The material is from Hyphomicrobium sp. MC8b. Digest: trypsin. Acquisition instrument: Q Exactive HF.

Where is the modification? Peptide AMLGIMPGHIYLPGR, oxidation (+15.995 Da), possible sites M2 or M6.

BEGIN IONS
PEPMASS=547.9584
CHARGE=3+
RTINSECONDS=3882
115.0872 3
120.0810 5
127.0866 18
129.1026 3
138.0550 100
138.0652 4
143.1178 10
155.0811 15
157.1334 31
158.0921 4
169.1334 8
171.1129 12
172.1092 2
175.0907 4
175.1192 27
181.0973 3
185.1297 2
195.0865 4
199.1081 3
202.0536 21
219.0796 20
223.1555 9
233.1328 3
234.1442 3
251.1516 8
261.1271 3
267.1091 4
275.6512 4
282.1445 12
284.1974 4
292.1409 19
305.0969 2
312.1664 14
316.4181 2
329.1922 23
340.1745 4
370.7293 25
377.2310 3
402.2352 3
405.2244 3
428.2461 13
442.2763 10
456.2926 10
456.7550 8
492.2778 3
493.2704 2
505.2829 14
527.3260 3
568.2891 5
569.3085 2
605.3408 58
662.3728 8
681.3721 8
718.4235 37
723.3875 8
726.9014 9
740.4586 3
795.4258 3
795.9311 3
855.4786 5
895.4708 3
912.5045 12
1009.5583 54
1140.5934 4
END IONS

The modification must be on M2, not on M6, to fit b(2) at 219.0796 and y(10) at 1140.5934. The modification is placed on M2, which gives AM[+15.9949]LGIMPGHIYLPGR.

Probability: 99%
Peak identities: int. LG-CO (143.1178), b(2)-CH4SO (155.0811), y(1)-NH3 (158.0921), int. LG (171.1129), y(1) (175.1192), int. GH (195.0865), b(2) (219.0796), int. HI-CO (223.1555), int. M[+15.9949]L-CO (233.1328), int. HI (251.1516), int. M[+15.9949]L (261.1271), int. LGI (284.1974), int. PGH (292.1409), y(3)-NH3 (312.1664), y(3) (329.1922), int. PGHI (405.2244), y(7)^2 (428.2461), y(4) (442.2763), y(8)^2 (456.7550), y(9)^2 (505.2829), int. PGHIY (568.2891), b(6)-CH4SO (569.3085), y(5) (605.3408), int. PGHIYL (681.3721), y(6) (718.4235), b(8)-CH4SO (723.3875), y(7) (855.4786), y(8)-NH3 (895.4708), y(8) (912.5045), y(9) (1009.5583), y(10) (1140.5934)